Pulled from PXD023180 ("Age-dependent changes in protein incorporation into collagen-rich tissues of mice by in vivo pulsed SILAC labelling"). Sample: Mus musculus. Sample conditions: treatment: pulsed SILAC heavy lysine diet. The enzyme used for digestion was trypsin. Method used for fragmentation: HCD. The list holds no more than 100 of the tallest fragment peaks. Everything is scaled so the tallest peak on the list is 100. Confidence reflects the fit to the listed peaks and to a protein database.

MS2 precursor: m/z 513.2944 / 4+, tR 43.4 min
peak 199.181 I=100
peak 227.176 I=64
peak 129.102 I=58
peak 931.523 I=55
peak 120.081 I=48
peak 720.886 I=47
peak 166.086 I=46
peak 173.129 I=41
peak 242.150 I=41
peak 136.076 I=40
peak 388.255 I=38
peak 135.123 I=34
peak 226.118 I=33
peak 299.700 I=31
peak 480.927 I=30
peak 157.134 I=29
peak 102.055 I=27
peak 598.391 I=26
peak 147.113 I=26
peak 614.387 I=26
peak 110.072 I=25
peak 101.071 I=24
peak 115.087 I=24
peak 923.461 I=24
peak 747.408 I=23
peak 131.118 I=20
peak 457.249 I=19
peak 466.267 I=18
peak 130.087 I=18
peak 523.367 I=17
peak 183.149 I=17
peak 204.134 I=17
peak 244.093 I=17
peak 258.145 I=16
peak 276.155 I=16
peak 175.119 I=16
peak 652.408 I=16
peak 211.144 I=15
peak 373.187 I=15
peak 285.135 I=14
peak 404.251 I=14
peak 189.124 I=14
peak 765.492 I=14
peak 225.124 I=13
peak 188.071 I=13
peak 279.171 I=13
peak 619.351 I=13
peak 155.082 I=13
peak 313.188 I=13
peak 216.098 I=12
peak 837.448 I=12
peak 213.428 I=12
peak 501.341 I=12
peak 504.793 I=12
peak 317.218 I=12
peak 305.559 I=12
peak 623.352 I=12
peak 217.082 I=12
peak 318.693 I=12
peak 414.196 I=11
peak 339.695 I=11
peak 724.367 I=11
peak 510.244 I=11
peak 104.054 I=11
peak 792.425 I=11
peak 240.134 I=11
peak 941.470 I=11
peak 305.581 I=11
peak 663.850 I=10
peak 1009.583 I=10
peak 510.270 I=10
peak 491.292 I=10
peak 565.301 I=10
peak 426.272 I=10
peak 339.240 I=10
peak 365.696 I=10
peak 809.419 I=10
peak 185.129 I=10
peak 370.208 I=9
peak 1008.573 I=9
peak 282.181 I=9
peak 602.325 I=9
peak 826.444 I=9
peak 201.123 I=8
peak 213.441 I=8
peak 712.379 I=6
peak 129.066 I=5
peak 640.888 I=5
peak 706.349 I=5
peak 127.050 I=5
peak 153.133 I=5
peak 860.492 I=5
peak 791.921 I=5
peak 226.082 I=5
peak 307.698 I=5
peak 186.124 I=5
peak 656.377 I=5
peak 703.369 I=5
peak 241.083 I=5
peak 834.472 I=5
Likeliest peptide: LLLQAAPQFHPGYPLKEK
Confidence in the match: confident
Mods: none; Chemical formula: C98H152N24O24; Calculated monoisotopic mass: 2049.1411 Da; Error: +3.6 ppm; Intensity explained: 42%; Cleavages seen: 9 of 17; Source protein: Titin (Ttn, A2ASS6); Residues: 32409-32426; Taxon: Mus musculus; Residues whose order the peaks leave open: L3-Q4, P7-H10, G12-Y13, P14-L15
Peak annotations: a(2) 199.181, b(2) 227.176, y(1)-H2O 129.102, y(8) 931.523, immonium F 120.081, y(12)(2+) 720.886, immonium Y 136.076, y(12)(3+) 480.927, immonium E 102.055, y(1) 147.113, y(5) 614.387, immonium H 110.072, immonium Q 101.071, y(8)(2+) 466.267, y(1)-NH3 130.087, y(2)-H2O 258.145, y(2) 276.155, int. PQF 373.187, y(3) 404.251, int. LQA 313.188, int. PQFH 510.244, int. AAP 240.134, y(11)-NH3(2+) 663.850, int. LLQA 426.272, int. PLK 339.240, y(12)-NH3(2+) 712.379, y(14)(2+) 791.921, y(5)(2+) 307.698, int. PGYPLK 656.377, y(7) 834.472